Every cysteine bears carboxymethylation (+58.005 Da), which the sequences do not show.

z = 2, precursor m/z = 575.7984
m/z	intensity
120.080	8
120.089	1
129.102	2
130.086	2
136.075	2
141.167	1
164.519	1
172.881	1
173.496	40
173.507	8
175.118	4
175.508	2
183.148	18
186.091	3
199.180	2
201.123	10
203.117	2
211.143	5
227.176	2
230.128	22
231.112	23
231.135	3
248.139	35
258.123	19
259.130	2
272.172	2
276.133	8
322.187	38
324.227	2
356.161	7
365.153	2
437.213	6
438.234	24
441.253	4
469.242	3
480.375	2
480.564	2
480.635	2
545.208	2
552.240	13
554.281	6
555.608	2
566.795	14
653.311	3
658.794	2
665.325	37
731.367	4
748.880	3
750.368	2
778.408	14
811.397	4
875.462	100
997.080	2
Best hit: QFPILDDFR
Estimated confidence: 0.99
Modifications: none; Chemical formula: C54H79N13O15; Explained intensity: 70%; Bonds covered: 7 of 8; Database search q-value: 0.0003; Observed mass: 1149.582 Da
Fragment matches:
- 875.462: y(7)
- 322.187: y(2)
- 665.325: y(5)
- 248.139: a(2)
- 438.234: y(7)(2+)
- 258.123: b(2)-H2O
- 183.148: int(PI-CO)
- 566.795: precursor-H2O(2+)
- 778.408: y(6)
- 552.240: y(4)
- 276.133: b(2)
- 120.080: Imm-F
- 356.161: b(3)-NH3
- 437.213: y(3)
- 554.281: int(PILDD)
- 211.143: int(PI)
- 175.118: y(1)
- 811.397: b(7)-H2O
- 469.242: b(4)-NH3
- 199.180: int(IL-CO)
- 227.176: int(IL)
- 324.227: int(PIL)

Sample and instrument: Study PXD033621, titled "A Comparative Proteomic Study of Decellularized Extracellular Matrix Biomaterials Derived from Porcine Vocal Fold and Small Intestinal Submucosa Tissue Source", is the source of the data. Organism: Sus scrofa. The sample: material: small intestinal submucosa; treatment: decellularized (commercial). Protease: trypsin. Data acquired on Orbitrap Fusion.